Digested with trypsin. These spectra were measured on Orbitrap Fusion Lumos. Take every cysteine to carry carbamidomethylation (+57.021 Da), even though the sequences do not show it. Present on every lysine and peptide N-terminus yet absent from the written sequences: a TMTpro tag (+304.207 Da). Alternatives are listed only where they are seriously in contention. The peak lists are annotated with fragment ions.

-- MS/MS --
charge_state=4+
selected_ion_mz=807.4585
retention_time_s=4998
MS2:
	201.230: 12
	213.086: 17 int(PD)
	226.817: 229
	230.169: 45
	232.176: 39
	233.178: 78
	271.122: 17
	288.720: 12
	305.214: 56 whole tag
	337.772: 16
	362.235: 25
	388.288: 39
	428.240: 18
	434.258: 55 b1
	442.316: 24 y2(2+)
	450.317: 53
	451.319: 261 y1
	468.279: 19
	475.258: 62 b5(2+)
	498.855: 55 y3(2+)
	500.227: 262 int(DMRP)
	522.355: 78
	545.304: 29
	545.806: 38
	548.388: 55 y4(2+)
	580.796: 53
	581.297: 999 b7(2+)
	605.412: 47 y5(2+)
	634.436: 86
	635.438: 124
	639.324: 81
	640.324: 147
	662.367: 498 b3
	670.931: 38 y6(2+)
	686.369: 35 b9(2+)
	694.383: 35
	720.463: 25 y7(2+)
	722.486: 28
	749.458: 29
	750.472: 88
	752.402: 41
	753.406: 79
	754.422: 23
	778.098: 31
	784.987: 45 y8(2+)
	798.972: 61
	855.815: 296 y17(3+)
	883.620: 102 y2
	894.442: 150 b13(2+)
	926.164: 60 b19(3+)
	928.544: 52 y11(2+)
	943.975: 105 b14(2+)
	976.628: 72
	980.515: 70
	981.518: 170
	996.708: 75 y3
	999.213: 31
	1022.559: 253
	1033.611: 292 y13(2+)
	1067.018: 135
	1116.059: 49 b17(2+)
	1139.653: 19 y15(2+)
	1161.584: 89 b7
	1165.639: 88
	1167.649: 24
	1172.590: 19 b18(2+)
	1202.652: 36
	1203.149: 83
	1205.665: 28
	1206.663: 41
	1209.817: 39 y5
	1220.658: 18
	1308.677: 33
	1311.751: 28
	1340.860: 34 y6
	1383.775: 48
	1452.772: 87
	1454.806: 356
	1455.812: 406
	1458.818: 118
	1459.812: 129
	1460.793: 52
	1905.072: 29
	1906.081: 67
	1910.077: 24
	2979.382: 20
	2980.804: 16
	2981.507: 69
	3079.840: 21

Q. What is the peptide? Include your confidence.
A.
1) EIDMRPDPITADEVMNVIKK 99%

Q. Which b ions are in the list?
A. b1, b3, b5, b7, b9, b13, b14, b17, b18 and b19.

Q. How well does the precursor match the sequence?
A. The theoretical m/z is 807.4553, which gives an error of +3.9 ppm.